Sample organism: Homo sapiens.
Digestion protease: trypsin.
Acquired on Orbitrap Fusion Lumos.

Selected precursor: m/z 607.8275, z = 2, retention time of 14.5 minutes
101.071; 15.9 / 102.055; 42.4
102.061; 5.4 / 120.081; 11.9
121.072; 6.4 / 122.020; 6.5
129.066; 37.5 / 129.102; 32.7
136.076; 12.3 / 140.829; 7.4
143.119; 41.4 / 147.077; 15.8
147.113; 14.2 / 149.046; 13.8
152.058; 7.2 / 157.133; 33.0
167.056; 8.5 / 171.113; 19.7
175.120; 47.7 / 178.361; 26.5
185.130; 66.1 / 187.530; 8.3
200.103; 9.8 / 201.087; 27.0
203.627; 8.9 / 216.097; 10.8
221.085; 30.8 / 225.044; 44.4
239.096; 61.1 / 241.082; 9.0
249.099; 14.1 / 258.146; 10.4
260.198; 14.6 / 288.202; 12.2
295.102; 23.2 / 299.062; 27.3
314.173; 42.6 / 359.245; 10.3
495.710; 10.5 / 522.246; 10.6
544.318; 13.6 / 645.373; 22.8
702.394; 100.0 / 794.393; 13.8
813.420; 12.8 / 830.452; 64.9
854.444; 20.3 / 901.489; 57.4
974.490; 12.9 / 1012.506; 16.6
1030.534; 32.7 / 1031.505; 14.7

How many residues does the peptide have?
12 amino acid residues.

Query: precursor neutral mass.
That works out to 1213.640 Da: (m/z − 1.00728) × 2.

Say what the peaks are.
101.071: imm(Q)
102.055: imm(E)
157.133: a2
175.120: y1
185.130: b2
200.103: internal-AQ
201.087: internal-AE
216.097: internal-TN
288.202: y2
314.173: b3
359.245: y3
544.318: y5
645.373: y6
702.394: y7
813.420: y8-NH3
830.452: y8
901.489: y9
1030.534: y10

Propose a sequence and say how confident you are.
LAEAQGTNAALR (confidence 99%)

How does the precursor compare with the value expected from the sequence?
The deviation from the calculated m/z of 607.8280 is -0.9 ppm.

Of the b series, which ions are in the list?
b2 and b3.

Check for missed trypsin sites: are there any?
No missed cleavages.